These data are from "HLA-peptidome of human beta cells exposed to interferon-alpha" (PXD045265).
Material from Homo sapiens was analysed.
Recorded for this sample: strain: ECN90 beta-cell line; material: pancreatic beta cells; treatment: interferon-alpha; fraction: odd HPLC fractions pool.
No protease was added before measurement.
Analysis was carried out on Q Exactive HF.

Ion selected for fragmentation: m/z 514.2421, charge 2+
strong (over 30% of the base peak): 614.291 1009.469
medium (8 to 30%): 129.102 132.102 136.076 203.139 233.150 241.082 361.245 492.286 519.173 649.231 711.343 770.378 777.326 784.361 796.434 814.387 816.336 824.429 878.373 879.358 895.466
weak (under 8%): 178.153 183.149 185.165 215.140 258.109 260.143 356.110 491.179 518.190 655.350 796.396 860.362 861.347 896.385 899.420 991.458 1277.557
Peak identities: 132.102 (y1) | 233.150 (y2) | 361.245 (y3) | 492.286 (y4) | 655.350 (y5) | 770.378 (y6) | 899.420 (y7) | 258.109 (b2) | 896.385 (b7) | 215.140 (y2-H2O) | 241.082 (b2-NH3) | 356.110 (b3-NH3) | 518.190 (b4-H2O) | 519.173 (b4-NH3) | 649.231 (b5-H2O) | 777.326 (b6-H2O) | 878.373 (b7-H2O) | 879.358 (b7-NH3) | 136.076 (Y immonium)
Peptide candidates:
1) QEDYMKTI [99%]
Monoisotopic mass: 1026.4692 Da
Error: +0.4 ppm
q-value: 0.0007
Taxon: Homo sapiens
Measured neutral mass: 1026.470 Da
Order taken from the database: none